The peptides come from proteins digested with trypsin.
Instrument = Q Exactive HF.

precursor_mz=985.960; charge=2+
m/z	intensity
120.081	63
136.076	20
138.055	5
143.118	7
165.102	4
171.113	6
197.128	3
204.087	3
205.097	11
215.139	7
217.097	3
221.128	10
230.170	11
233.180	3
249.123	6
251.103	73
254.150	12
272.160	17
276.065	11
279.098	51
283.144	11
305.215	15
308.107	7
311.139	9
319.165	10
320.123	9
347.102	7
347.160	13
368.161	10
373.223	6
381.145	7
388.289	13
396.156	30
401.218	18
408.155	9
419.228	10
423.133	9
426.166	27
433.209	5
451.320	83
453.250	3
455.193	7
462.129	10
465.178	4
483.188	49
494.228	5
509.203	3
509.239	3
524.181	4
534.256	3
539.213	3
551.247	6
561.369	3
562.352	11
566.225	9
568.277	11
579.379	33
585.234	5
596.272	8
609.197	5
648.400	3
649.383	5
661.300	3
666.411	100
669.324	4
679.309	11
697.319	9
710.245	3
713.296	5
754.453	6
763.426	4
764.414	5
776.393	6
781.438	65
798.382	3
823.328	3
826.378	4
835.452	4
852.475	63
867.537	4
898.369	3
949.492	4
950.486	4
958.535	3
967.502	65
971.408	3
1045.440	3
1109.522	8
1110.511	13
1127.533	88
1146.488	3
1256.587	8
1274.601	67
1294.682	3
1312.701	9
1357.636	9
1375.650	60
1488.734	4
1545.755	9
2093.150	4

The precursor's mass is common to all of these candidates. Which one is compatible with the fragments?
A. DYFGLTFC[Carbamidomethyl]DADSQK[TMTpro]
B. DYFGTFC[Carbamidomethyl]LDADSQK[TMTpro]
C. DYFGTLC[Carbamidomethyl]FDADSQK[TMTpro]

A

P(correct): 99%
What each peak is: 120.081 (immonium F), 136.076 (immonium Y), 143.118 (internal GL-CO), 171.113 (internal GL), 197.128 (internal LT-H2O), 205.097 (internal FG), 215.139 (internal LT), 221.128 (internal TF-CO), 249.123 (internal TF), 251.103 (a2), 254.150 (internal GLT-H2O), 272.160 (internal GLT), 276.065 (internal C[Carbamidomethyl]D), 279.098 (b2), 283.144 (internal YF-CO), 305.215 (cleaved tag), 308.107 (internal FC[Carbamidomethyl]), 311.139 (internal YF), 347.102 (internal C[Carbamidomethyl]DA), 368.161 (internal YFG), 408.155 (b3-H2O), 419.228 (internal FGLT), 423.133 (internal FC[Carbamidomethyl]D), 426.166 (b3), 451.320 (y1), 455.193 (a4), 462.129 (internal C[Carbamidomethyl]DAD), 465.178 (b4-H2O), 483.188 (b4), 524.181 (internal TFC[Carbamidomethyl]D), 561.369 (y2-H2O), 562.352 (y2-NH3), 568.277 (a5), 579.379 (y2), 596.272 (b5), 648.400 (y3-H2O), 649.383 (y3-NH3), 666.411 (y3), 669.324 (a6), 679.309 (b6-H2O), 697.319 (b6), 763.426 (y4-H2O), 764.414 (y4-NH3), 781.438 (y4), 826.378 (b7-H2O), 835.452 (y5-NH3), 852.475 (y5), 949.492 (y6-H2O), 967.502 (y6), 1109.522 (y7-H2O), 1110.511 (y7-NH3), 1127.533 (y7), 1256.587 (y8-H2O), 1274.601 (y8), 1357.636 (y9-H2O), 1375.650 (y9), 1488.734 (y10), 1545.755 (y11)